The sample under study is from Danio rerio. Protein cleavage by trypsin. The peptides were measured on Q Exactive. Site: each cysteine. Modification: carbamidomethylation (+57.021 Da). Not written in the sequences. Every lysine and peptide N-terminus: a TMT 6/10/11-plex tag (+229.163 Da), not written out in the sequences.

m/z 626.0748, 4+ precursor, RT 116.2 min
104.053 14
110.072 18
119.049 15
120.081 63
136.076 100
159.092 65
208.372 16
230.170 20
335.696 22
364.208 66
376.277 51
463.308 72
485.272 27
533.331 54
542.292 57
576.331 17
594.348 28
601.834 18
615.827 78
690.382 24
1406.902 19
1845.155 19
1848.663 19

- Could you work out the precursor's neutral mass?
  The expression (m/z − 1.00728) × 4 evaluates to 2500.270 Da.

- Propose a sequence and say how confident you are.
  GVFHGIENFINEASYMSK
Estimated confidence: confident

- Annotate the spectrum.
  immonium M = 104.053; immonium H = 110.072; immonium F = 120.081; immonium Y = 136.076; intact tag = 230.170; b4^2 = 335.696; b5^2 = 364.208; y1 = 376.277; y2 = 463.308; b7^2 = 485.272; b3 = 533.331; b8^2 = 542.292; y3 = 594.348; b9^2 = 615.827

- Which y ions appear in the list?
  y1, y2 and y3.

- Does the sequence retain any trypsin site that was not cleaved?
  Zero.

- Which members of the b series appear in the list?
  b3, b4, b5, b7, b8 and b9.